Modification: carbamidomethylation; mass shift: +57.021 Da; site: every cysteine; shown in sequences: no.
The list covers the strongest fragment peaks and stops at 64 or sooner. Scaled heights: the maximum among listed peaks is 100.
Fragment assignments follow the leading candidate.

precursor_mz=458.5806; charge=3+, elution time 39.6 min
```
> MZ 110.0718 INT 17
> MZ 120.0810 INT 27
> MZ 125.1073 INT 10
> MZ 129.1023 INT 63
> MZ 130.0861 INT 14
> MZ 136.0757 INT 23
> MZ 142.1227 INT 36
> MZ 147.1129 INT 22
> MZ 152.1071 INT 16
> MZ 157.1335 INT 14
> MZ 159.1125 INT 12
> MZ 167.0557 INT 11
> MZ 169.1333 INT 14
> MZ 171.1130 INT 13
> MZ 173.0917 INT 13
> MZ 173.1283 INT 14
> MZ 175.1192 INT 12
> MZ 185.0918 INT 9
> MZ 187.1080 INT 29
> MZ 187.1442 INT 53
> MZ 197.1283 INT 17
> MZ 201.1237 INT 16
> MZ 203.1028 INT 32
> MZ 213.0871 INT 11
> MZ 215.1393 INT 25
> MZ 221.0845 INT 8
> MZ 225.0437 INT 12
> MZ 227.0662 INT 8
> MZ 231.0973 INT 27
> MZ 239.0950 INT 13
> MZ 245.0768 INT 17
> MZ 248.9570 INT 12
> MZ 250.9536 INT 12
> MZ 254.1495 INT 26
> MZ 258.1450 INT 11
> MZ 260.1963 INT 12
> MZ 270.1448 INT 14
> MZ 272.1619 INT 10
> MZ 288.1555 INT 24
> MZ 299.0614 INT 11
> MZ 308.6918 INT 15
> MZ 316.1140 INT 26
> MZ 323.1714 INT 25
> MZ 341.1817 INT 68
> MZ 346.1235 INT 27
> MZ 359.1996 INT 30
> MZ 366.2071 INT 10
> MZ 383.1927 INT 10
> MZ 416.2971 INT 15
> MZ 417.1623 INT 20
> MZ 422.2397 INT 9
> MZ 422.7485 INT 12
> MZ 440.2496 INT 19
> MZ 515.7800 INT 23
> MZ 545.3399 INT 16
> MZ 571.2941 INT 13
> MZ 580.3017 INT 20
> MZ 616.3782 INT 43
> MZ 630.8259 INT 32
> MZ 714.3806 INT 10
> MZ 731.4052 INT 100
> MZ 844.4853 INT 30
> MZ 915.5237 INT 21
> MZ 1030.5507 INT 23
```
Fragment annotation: y1 +K (147.11); y2 +L (260.20); y3 +R (416.30); y4 +E (545.34); y5 +A (616.38); y5++ (308.69); y6 +D (731.41); y6++ (366.21); y7 +I (844.49); y7++ (422.75); y8 +A (915.52); y9 +D (1030.55); y9++ (515.78); y10++ +E (580.30); y11++ +T (630.83); b2 +LT (215.14); y1-H2O (129.10); y1-NH3 (130.09); y6-NH3 (714.38); y10-H2O++ (571.29); b2-H2O (197.13); a2 (187.14); internal EDA (316.11); internal TED (346.12); internal TEDA (417.16)
Best match: LTEDAIDAERLK
Assignment confidence: 0.99
Modified residues: none
Species: Felis catus
Peptide ends: one end was not made by the enzyme
Order not fixed by the main ion series: none

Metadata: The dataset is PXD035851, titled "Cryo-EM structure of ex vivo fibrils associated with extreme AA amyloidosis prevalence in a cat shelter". The sample was prepared from Felis catus. Protease used: trypsin. Recorded with HCD fragmentation (instrument: Q Exactive).